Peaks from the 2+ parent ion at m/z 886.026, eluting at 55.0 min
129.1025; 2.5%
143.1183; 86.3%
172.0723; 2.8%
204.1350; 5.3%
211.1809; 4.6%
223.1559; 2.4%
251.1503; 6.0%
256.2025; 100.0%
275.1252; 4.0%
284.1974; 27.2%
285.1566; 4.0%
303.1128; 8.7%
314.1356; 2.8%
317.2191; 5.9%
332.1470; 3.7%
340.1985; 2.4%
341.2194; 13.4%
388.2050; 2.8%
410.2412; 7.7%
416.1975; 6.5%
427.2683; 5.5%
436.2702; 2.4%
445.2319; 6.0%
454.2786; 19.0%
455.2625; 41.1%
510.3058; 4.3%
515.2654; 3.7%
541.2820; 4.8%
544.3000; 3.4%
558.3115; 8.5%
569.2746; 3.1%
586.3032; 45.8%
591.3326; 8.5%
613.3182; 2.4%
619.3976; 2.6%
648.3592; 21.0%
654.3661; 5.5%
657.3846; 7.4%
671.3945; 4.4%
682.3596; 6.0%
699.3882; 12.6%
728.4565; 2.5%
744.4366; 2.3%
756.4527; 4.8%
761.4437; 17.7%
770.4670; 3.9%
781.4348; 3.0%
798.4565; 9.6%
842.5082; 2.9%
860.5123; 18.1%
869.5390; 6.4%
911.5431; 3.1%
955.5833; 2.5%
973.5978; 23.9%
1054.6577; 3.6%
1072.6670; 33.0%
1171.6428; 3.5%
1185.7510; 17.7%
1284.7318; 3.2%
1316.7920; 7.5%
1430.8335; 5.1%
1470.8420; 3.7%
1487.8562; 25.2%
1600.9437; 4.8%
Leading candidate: (+57.02)-LLGNMIVIVLGHHLGK
Estimated probability: 0.90
Mods: carbamidomethylation on the N-terminus; Molecular formula: C81H139N23O19S; Calculated monoisotopic mass: 1770.0338 Da; Bonds covered: 14 of 15; Neutral mass: 1770.037 Da; Order not fixed by the main ion series: G15-K16
Matched peaks: 129.1025 -> y1-18, 143.1183 -> a1, 172.0723 -> internal-GN, 204.1350 -> y2, 223.1559 -> internal-HL-28, 251.1503 -> internal-HL, 256.2025 -> a2, 275.1252 -> internal-HH, 284.1974 -> b2, 285.1566 -> internal-LGN, 303.1128 -> internal-GNM, 317.2191 -> y3, 332.1470 -> internal-GHH, 341.2194 -> b3, 416.1975 -> internal-LGNM, 427.2683 -> a4, 436.2702 -> y4-18, 445.2319 -> internal-LGHH, 454.2786 -> y4, 455.2625 -> b4, 558.3115 -> a5, 569.2746 -> b5-17, 586.3032 -> b5, 591.3326 -> y5, 648.3592 -> y6, 671.3945 -> a6, 682.3596 -> b6-17, 699.3882 -> b6, 744.4366 -> y14(2+), 761.4437 -> y7, 770.4670 -> a7, 781.4348 -> b7-17, 798.4565 -> b7, 860.5123 -> y8, 911.5431 -> b8, 973.5978 -> y9, 1072.6670 -> y10, 1185.7510 -> y11, 1316.7920 -> y12, 1430.8335 -> y13, 1470.8420 -> y14-17, 1487.8562 -> y14, 1600.9437 -> y15

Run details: Runs compare knockout and wild-type samples across two acquisition batches. The later batch pairs liver and lung samples from individual knockout and wild-type animals; the earlier batch splits samples into H and L groups. Protease for the digest: trypsin. Fragmentation was carried out by HCD.